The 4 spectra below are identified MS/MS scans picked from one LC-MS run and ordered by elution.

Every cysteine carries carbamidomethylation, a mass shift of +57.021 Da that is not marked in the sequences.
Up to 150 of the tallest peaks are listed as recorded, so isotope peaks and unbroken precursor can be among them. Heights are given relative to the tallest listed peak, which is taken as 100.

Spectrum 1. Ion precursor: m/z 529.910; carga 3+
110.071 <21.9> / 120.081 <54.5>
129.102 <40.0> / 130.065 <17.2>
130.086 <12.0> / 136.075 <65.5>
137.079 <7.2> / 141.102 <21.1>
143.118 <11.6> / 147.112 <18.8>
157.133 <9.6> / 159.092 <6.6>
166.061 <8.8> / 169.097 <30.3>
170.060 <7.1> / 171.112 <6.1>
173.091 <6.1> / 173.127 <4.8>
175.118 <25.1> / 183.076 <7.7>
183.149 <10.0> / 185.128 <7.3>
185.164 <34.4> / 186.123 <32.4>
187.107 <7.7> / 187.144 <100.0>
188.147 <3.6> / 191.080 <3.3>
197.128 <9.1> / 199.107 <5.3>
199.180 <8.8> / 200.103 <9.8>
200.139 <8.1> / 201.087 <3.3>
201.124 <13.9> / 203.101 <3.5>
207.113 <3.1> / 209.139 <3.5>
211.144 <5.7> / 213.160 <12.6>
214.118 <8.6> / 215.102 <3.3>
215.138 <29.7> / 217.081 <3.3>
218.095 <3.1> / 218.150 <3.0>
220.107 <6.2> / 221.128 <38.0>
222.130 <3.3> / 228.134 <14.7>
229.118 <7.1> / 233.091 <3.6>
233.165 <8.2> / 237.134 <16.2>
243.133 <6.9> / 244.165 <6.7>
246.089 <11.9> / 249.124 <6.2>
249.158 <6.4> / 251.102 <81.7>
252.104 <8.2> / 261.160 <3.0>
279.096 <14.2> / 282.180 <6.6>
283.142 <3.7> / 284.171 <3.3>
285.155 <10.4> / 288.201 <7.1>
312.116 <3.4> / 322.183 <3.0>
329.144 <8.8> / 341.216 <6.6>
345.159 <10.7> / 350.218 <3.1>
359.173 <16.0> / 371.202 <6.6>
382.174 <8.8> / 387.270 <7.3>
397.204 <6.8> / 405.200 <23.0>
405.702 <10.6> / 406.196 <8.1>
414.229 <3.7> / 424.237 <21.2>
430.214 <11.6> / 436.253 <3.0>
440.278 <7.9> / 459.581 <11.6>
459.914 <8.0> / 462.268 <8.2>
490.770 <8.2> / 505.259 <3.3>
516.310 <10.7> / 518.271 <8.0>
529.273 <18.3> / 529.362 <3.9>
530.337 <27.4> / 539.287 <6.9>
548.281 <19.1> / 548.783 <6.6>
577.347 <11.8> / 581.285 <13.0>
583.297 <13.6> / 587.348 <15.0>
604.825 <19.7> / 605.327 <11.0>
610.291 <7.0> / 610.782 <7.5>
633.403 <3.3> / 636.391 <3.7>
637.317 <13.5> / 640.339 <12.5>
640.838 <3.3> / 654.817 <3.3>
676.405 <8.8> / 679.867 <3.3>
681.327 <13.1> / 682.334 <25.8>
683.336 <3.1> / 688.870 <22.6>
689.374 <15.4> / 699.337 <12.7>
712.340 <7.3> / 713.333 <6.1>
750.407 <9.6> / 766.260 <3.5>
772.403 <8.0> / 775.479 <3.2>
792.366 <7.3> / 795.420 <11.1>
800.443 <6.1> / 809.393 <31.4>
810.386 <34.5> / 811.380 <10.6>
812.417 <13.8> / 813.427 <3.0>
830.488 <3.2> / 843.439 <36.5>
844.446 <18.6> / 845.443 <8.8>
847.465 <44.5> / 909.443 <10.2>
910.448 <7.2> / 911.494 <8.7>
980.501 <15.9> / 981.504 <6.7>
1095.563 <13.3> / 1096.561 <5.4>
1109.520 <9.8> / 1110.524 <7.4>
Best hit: DYAQEAVEYFSHK as its M+1 isotope
Reliability: 99%
Mods: none
Monoisotopic mass: 1585.7049 Da
Observed mass: 1586.708 Da (M+1 peak)
Residues the ladder does not order: D1-Y2, A3-Q4, E5-A6
Assigned peaks:
m/z 110.071: Imm-H
m/z 120.081: Imm-F
m/z 129.102: y1-H2O
m/z 130.086: y1-NH3
m/z 136.075: Imm-Y
m/z 137.079: Imm-Y iso1
m/z 147.112: y1
m/z 251.102: a2
m/z 252.104: a2 iso1
m/z 279.096: b2
m/z 284.171: y2
m/z 329.144: internal AQE
m/z 371.202: y3
m/z 518.271: y4
m/z 610.291: y10-H2O(2+)
m/z 610.782: y10-NH3(2+)
m/z 654.817: y11(2+)
m/z 681.327: y5
m/z 682.334: y5 iso1
m/z 683.336: y5 iso2
m/z 792.366: y6-H2O
m/z 810.386: y6
m/z 909.443: y7
m/z 910.448: y7 iso1
m/z 1109.520: y9
m/z 1110.524: y9 iso1

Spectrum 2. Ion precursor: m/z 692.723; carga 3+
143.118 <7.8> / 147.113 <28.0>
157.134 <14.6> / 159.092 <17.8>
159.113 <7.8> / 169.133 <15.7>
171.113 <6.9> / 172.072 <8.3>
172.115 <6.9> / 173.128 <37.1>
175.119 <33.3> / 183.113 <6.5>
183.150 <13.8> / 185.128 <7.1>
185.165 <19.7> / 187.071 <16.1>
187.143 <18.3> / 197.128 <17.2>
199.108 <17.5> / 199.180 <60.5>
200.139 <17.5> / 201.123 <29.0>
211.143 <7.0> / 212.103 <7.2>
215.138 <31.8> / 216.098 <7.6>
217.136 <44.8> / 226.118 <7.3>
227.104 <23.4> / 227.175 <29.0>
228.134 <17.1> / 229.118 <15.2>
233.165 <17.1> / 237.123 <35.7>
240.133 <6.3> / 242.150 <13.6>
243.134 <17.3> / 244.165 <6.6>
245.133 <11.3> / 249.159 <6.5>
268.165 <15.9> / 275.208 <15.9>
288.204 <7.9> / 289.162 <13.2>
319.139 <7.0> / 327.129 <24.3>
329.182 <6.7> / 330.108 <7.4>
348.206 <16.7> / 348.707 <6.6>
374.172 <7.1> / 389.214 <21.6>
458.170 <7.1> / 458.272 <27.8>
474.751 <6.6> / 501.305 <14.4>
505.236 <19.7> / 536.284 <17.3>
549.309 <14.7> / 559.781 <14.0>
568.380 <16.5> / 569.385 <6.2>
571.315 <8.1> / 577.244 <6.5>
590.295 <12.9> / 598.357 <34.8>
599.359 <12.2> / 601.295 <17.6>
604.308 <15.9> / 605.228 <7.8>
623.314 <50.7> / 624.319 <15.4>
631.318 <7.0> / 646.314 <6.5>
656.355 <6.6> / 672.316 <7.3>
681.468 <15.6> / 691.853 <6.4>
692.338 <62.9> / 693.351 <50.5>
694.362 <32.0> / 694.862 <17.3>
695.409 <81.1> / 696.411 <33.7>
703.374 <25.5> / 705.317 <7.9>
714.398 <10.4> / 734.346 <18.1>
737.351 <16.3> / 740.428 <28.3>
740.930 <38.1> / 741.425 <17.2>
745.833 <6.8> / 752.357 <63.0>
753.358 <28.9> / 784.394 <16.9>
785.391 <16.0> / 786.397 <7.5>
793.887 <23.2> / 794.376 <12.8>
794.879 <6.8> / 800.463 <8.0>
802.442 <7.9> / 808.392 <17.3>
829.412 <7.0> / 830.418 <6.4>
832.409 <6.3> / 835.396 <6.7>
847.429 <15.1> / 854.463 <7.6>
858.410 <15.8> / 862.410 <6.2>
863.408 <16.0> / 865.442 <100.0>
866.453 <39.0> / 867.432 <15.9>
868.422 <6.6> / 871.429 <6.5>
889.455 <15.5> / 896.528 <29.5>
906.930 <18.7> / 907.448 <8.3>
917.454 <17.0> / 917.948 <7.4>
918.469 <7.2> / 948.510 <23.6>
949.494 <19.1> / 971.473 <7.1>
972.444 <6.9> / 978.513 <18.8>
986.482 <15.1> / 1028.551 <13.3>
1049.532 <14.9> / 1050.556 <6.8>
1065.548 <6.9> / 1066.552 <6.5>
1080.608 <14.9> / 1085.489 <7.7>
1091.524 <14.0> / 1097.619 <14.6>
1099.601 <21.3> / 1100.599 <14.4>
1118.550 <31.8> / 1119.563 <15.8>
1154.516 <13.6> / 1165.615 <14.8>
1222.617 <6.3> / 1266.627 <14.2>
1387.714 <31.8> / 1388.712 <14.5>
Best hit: VKNILIQSNSILESFGNAK as its M+1 isotope
Reliability: 99%
Mods: none
Monoisotopic mass: 2074.1423 Da
Observed mass: 2075.147 Da (M+1 peak)
Residues the ladder does not order: V1-L5, G16-A18
Assigned peaks:
m/z 147.113: y1
m/z 200.139: y2-H2O
m/z 201.123: y2-NH3
m/z 211.143: b2-NH3
m/z 319.139: internal FGN
m/z 329.182: internal IQS
m/z 389.214: y4
m/z 536.284: y5
m/z 549.309: b10(2+)
m/z 568.380: b5
m/z 569.385: b5 iso1
m/z 590.295: y11(2+)
m/z 623.314: y6
m/z 624.319: y6 iso1
m/z 681.468: b6
m/z 734.346: y7-H2O
m/z 752.357: y7
m/z 753.358: y7 iso1
m/z 847.429: y8-H2O
m/z 865.442: y8
m/z 866.453: y8 iso1
m/z 978.513: y9
m/z 1065.548: y10
m/z 1066.552: y10 iso1
m/z 1080.608: b10-NH3
m/z 1097.619: b10
m/z 1266.627: y12

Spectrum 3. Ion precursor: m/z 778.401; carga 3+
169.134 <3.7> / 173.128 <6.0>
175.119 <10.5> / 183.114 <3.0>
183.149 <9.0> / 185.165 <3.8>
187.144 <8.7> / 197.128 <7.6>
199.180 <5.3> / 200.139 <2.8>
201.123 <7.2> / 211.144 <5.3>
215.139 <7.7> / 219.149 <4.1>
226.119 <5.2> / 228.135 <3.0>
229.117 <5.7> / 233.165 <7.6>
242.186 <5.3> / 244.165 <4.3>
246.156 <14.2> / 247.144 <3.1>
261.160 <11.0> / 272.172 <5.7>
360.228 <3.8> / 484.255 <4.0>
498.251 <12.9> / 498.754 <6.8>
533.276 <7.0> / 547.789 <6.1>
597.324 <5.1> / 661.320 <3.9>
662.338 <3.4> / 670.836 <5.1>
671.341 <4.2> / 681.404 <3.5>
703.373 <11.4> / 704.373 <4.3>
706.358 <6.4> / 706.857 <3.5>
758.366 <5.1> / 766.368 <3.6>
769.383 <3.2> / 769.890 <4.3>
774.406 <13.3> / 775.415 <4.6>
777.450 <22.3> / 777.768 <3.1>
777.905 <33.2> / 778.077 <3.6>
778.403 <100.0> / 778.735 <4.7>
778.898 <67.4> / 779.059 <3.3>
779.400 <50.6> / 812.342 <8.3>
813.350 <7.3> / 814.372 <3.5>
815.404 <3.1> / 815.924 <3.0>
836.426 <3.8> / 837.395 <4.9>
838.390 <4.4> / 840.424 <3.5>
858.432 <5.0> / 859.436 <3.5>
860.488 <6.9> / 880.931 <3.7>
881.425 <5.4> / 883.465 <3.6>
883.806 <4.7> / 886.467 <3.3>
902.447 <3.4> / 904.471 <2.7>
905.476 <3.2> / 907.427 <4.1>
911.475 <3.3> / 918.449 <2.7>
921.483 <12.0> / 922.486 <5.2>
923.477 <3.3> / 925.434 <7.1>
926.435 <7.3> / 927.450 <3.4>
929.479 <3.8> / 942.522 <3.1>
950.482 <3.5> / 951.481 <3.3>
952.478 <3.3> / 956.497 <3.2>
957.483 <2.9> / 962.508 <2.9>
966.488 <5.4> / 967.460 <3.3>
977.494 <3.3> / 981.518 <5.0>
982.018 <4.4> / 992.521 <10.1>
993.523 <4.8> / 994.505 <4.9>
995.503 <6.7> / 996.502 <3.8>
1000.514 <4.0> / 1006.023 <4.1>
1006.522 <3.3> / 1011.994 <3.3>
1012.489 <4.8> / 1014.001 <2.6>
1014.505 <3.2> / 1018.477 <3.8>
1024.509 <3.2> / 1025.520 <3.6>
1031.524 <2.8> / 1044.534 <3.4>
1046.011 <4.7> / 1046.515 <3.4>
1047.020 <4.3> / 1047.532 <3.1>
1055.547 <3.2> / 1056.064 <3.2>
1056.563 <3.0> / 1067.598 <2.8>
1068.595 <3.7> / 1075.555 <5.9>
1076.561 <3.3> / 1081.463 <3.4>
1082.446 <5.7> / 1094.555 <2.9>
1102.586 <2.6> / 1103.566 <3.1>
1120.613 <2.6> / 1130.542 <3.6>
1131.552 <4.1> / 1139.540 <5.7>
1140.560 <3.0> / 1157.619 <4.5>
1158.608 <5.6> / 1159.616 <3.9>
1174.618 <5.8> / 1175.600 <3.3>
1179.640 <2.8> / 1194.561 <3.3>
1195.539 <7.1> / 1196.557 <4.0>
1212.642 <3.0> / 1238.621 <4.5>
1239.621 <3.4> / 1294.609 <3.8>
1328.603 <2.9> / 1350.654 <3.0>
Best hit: KICLLDDHVVM[+15.9949]AFAGLTADAR as its M+1 isotope
Reliability: 98%
Mods: oxidation on M11
Monoisotopic mass: 2331.1715 Da
Observed mass: 2332.181 Da (M+1 peak)
Residues the ladder does not order: K1-I2, C3-D7, G15-L16, T17-D19
Assigned peaks:
m/z 175.119: y1
m/z 242.186: b2
m/z 246.156: y2
m/z 498.251: b8(2+)
m/z 498.754: b8(2+) iso1
m/z 533.276: y5
m/z 547.789: b9(2+)
m/z 597.324: b10(2+)
m/z 662.338: b11-NH3(2+)
m/z 670.836: b11(2+)
m/z 671.341: b11(2+) iso1
m/z 703.373: y7
m/z 704.373: y7 iso1
m/z 706.358: b12(2+)
m/z 706.857: b12(2+) iso1
m/z 774.406: y8
m/z 775.415: y8 iso1
m/z 815.404: b14(2+)
m/z 840.424: b7-H2O
m/z 858.432: b7
m/z 859.436: b7 iso1
m/z 921.483: y9
m/z 922.486: y9 iso1
m/z 957.483: y18-NH3(2+)
m/z 977.494: b8-H2O
m/z 992.521: y10
m/z 993.523: y10 iso1
m/z 995.503: b8
m/z 996.502: b8 iso1
m/z 1014.001: y19-CH4SO(2+)
m/z 1014.505: y19-CH4SO(2+) iso1
m/z 1046.011: y19(2+)
m/z 1046.515: y19(2+) iso1
m/z 1047.020: y19(2+) iso2
m/z 1075.555: y11-CH4SO
m/z 1076.561: y11-CH4SO iso1
m/z 1094.555: b9
m/z 1139.540: y11
m/z 1174.618: y12-CH4SO
m/z 1238.621: y12
m/z 1239.621: y12 iso1

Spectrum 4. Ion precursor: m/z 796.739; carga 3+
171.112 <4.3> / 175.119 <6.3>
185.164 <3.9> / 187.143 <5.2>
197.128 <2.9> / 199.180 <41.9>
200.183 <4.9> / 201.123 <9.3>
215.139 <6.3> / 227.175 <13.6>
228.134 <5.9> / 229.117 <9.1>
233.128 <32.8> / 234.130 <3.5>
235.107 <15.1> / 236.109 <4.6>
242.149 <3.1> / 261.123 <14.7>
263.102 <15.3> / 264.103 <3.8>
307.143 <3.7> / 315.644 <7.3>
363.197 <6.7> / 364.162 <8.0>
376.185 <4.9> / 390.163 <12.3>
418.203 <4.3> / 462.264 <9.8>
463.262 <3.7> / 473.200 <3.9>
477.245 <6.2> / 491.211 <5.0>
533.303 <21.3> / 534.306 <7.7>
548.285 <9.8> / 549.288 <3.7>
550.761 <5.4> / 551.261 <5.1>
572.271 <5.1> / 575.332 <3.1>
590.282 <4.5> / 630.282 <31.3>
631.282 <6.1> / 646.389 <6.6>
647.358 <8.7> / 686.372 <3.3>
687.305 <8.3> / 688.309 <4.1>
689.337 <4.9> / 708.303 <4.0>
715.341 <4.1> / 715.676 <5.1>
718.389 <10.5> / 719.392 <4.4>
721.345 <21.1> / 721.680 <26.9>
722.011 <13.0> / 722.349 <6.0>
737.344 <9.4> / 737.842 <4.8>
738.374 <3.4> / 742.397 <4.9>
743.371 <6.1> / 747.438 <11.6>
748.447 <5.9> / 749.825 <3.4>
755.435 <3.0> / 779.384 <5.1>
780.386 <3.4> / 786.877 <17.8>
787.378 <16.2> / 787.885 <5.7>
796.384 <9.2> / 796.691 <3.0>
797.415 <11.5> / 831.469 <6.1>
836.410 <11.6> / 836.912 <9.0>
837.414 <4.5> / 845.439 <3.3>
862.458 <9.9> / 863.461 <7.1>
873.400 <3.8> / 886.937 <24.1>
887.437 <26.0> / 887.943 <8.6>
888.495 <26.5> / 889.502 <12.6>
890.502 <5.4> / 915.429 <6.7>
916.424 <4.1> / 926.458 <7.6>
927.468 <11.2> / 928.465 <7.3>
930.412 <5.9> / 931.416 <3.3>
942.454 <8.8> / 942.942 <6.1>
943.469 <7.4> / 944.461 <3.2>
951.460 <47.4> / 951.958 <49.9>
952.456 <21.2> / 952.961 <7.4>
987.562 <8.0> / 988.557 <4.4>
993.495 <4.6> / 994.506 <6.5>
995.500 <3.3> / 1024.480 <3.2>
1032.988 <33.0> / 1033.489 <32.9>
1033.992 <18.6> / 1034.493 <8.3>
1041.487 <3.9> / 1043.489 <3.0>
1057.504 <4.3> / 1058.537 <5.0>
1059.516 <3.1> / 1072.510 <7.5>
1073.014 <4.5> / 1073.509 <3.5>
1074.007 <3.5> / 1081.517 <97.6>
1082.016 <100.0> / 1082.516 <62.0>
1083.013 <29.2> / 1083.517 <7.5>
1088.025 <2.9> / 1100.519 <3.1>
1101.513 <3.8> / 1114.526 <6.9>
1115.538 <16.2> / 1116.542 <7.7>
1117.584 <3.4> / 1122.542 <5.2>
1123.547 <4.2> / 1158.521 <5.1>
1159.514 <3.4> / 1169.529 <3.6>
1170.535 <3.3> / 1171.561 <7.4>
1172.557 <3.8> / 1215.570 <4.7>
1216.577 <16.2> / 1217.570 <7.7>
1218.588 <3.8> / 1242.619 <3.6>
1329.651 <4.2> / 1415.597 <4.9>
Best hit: LIPYETVVSELEMDTIAVSTR, carrying a sodium ion in place of a proton (+21.982 Da) at an undetermined site
Reliability: 90%
Observed mass: 2387.195 Da
Assigned peaks:
m/z 171.112: internal AV
m/z 175.119: y1
m/z 187.143: internal TI-CO
m/z 197.128: internal TI-H2O
m/z 199.180: a2
m/z 200.183: a2 iso1
m/z 201.123: internal TV
m/z 215.139: internal TI
m/z 227.175: b2
m/z 233.128: internal PY-CO
m/z 234.130: internal PY-CO iso1
m/z 261.123: internal PY
m/z 363.197: y3
m/z 390.163: internal PYE
m/z 462.264: y4
m/z 491.211: internal PYET
m/z 533.303: y5
m/z 534.306: y5 iso1
m/z 590.282: internal PYETV
m/z 646.389: y6
m/z 721.345: y19(3+)
m/z 721.680: y19(3+) iso1
m/z 722.011: y19(3+) iso2
m/z 722.349: y19(3+) iso3
m/z 737.344: y13(2+)
m/z 737.842: y13(2+) iso1
m/z 747.438: y7
m/z 748.447: y7 iso1
m/z 786.877: y14(2+)
m/z 787.378: y14(2+) iso1
m/z 787.885: y14(2+) iso2
m/z 836.410: y15(2+)
m/z 836.912: y15(2+) iso1
m/z 837.414: y15(2+) iso2
m/z 845.439: y8-NH3
m/z 862.458: y8
m/z 863.461: y8 iso1
m/z 886.937: y16(2+)
m/z 887.437: y16(2+) iso1
m/z 887.943: y16(2+) iso2
m/z 942.454: y17-H2O(2+)
m/z 942.942: y17-NH3(2+)
m/z 951.460: y17(2+)
m/z 951.958: y17(2+) iso1
m/z 952.456: y17(2+) iso2
m/z 952.961: y17(2+) iso3
m/z 993.495: y9
m/z 1024.480: y18-NH3(2+)
m/z 1032.988: y18(2+)
m/z 1033.489: y18(2+) iso1
m/z 1033.992: y18(2+) iso2
m/z 1034.493: y18(2+) iso3
m/z 1072.510: y19-H2O(2+)
m/z 1073.014: y19-H2O(2+) iso1
m/z 1073.509: y19-H2O(2+) iso2
m/z 1074.007: y19-H2O(2+) iso3
m/z 1081.517: y19(2+)
m/z 1082.016: y19(2+) iso1
m/z 1082.516: y19(2+) iso2
m/z 1083.013: y19(2+) iso3
m/z 1122.542: y10
m/z 1123.547: y10 iso1

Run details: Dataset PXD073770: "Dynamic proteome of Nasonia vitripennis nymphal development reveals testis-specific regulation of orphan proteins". Biological source: Nasonia vitripennis. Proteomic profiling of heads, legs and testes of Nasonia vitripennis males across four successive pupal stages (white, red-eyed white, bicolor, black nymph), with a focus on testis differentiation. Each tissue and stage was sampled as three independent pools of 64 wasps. Digested with trypsin. Instrument of acquisition: Q Exactive HF.